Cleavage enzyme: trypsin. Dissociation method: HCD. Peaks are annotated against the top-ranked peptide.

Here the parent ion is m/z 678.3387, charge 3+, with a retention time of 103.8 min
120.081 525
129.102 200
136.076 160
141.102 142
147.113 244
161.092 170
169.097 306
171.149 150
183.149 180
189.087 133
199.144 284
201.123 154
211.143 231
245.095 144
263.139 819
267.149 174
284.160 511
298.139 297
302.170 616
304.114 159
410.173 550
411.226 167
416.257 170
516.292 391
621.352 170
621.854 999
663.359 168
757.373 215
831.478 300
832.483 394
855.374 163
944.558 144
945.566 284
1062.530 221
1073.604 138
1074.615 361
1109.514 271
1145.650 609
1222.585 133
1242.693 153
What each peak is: [(516.292, "y4"), (663.359, "y5"), (1109.514, "y9"), (189.087, "b2"), (304.114, "b3"), (161.092, "a2"), (120.081, "imm(F)")]
Candidate peptides:
1) TSDLLGSHLSETEFPPFR [good, 90%]
Elemental formula: C91H137N23O30
Calculated monoisotopic mass: 2031.9902 Da
Measured neutral mass: 2031.994 Da
Order taken from the database: T1-S2, L4-L9, S10-E13, P15-R18
Another precursor seems to contribute: LPAEITEVELLK (2+), giving y1 147.113, b2 211.143, b4 411.226, y7 831.478, y8 944.558, y9 1073.604